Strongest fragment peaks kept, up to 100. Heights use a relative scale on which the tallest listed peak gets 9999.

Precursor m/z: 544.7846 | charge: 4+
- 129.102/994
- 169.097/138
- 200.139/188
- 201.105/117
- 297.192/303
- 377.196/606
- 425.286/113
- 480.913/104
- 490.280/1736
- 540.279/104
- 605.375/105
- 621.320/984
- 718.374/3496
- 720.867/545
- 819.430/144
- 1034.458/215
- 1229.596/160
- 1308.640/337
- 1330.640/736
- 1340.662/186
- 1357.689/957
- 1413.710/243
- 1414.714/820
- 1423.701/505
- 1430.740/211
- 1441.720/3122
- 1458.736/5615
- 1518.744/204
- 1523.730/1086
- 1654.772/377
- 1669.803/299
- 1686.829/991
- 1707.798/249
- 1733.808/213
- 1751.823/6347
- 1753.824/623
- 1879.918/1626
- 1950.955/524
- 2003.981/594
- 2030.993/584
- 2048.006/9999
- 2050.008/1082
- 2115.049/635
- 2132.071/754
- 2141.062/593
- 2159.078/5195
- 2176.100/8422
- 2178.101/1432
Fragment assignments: y3 +MRA at 377.196, y4 +L at 490.280, y5 +M at 621.320, y6 +P at 718.374, y11 at 1308.640, y13 +SQ at 1523.730, y14 +M at 1654.772, y15 +P at 1751.823, y16 +K at 1879.918, y17 +A at 1950.955, y18 +P at 2048.006, b3 +KPA at 297.192, b4 +K at 425.286, b12 at 1357.689, b13 +T at 1458.736, b15 +PM at 1686.829, y15-H2O at 1733.808, y18-NH3 at 2030.993, b12-NH3 at 1340.662, b13-NH3 at 1441.720, b13-H2O++ at 720.867, b15-NH3 at 1669.803, a13 at 1430.740, prec-H2O++++ at 540.279, prec at 2176.100, internal-PA at 169.097, internal-AK at 200.139
Suggested sequence: KPAKPMSQMRMATPMLMRA
Match probability: 0.99
Precursor error: +5.6 ppm; Share of listed intensity explained: 76%; Bond coverage: 12 of 18; Observed mass: 2175.109 Da; Order not fixed by the main ion series: S7-Q8, M9-A12, M17-A19

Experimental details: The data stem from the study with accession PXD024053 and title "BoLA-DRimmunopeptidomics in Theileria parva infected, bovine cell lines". Organism: Bos taurus. Cell lysis, BoLA-I depletion then BoLA-DR immunoaffinity capture (ILA-21), acid elution, RP-HPLC fractionation with odd/even pooling; nanoLC-MS/MS on PepMap C18, HCD top20 on Orbitrap Fusion Lumos or Q Exactive HF-X. The spectra come from peptides that were not subjected to protease digestion.